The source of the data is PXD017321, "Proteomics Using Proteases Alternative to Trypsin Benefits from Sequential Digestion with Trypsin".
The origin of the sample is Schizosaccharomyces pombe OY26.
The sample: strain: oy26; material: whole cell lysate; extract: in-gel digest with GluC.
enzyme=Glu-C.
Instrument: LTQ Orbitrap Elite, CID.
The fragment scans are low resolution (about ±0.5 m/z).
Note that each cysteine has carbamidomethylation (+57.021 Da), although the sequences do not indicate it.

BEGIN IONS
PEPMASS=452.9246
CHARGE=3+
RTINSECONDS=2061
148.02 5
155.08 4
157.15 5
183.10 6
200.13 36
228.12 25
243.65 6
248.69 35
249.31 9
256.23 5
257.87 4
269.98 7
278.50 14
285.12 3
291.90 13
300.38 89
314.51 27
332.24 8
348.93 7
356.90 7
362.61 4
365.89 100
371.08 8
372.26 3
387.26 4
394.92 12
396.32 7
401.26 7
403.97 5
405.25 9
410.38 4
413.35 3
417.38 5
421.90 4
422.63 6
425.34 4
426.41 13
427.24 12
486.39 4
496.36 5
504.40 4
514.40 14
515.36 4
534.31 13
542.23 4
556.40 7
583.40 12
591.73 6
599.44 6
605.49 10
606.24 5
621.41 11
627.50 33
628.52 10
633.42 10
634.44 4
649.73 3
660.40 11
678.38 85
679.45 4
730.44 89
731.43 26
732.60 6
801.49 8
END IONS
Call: RTGKALPERTVE - very strong, 99%
Theoretical neutral mass: 1355.7521 Da; Cleavages seen: 5 of 11; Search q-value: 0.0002; Species: Schizosaccharomyces pombe; Residues whose order the peaks leave open: R1-A5, R9-V11
Labelled peaks:
| m/z | ion |
|---|---|
| 365.89 | y(6)^2+ |
| 730.44 | y(6) |
| 627.50 | b(6) |
| 314.51 | b(6)^2+ |
| 731.43 | y(6) M+1 |
| 514.40 | b(5) |
| 426.41 | b(4)-17 |
| 633.42 | y(5) |
| 628.52 | b(6) M+1 |
| 605.49 | b(11)^2+ |
| 148.02 | y(1) |
| 425.34 | b(4)-18 |
| 634.44 | y(5) M+1 |
| 504.40 | y(4) |
| 515.36 | b(5) M+1 |